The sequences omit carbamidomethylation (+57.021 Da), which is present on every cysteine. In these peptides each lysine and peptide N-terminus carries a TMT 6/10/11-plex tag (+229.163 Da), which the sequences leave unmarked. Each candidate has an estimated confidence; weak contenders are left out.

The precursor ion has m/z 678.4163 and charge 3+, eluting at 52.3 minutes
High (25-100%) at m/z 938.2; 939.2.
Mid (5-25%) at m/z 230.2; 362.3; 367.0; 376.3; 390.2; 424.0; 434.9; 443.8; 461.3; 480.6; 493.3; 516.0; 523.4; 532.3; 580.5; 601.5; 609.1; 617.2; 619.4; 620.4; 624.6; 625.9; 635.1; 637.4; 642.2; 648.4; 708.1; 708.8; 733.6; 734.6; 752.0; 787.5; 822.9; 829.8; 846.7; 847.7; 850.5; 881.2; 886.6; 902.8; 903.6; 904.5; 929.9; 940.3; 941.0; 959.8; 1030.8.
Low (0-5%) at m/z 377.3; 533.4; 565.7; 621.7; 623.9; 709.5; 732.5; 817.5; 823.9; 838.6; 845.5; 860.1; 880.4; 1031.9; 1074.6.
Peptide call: CAASPTSVALLKK
Reliability: confident, 99%
Mods: only the fixed ones; Calculated monoisotopic mass: 2032.2323 Da; Precursor mass error: -2.6 ppm; Intensity explained: 41%; Measured neutral mass: 2032.227 Da; Residues the ladder does not order: P5-T6
Assignments: 362.3 (a_1); 376.3 (y_1); 377.3 (y_1 iso1); 390.2 (b_1); 443.8 (b_7-18(2+)); 461.3 (b_2); 480.6 (y_4(2+)); 493.3 (b_8-18(2+)); 516.0 (y_5(2+)); 532.3 (b_3); 533.4 (b_3 iso1); 565.7 (y_6(2+)); 609.1 (y_7(2+)); 619.4 (b_4); 620.4 (b_4 iso1); 708.1 (y_9(2+)); 733.6 (y_2); 734.6 (y_2 iso1); 817.5 (b_6); 822.9 (y_12(2+)); 829.8 (b_12(2+)); 846.7 (y_3); 847.7 (y_3 iso1); 959.8 (y_4); 1030.8 (y_5); 1031.9 (y_5 iso1); 1074.6 (b_9)

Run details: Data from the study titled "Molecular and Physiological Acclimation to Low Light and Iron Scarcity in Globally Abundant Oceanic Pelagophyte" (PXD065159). The sample originates from Pelagomonas calceolata. Sample conditions: strain: CCMP1756; material: cells; medium: Aquil synthetic seawater; mixed conditions: iron replete, deplete and resupply at high and low light, day and night, plus pooled reference; fraction: 10. The protein sample was treated with trypsin for digestion. Instrument: LTQ Orbitrap Velos, CID. Fragment masses are of low resolution, good to about 0.5 m/z.